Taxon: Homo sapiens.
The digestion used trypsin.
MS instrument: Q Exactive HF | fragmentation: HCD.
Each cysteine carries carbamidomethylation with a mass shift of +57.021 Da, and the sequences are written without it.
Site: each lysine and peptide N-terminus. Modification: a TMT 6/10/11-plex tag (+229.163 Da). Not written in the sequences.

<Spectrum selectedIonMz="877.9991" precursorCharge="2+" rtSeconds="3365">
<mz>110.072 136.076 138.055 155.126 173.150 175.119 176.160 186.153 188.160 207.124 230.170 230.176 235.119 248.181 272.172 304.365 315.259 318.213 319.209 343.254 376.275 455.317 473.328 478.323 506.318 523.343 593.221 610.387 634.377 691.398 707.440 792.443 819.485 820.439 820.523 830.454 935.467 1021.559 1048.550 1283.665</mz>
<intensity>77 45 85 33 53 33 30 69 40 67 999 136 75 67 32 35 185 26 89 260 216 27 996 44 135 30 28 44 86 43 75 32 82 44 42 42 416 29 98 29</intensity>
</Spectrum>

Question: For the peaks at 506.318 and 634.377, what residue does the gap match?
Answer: The match is glutamine (Q): gap 128.059, residue mass 128.059.

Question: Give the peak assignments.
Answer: y(1) +K (376.275) | y(2) +P (473.328) | y(3) +H (610.387) | y(4) +P (707.440) | y(5) +L (820.523) | b(1) +I (343.254) | b(2) +Y (506.318) | b(3) +Q (634.377) | b(4) +G (691.398) | b(5) +E (820.439) | b(6) +D (935.467) | b(7) +L (1048.550) | y(2)-18 (455.317) | a(1) (315.259) | a(2) (478.323) | a(5) (792.443) | int. PH-28 (207.124) | int. PH (235.119) | immonium H (110.072) | immonium Y (136.076) | whole tag (230.170)

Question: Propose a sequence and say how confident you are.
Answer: IYQGEDLPHPK 99%

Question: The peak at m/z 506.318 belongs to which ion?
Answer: The ion b(2) gives the peak at m/z 506.318; it corresponds to the first 2 residues (IY), charge 1+.

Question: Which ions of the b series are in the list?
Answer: b1, b2, b3, b4, b5, b6 and b7.

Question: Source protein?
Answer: Atlastin-3 (ATL3, Q6DD88), residues 331 to 341.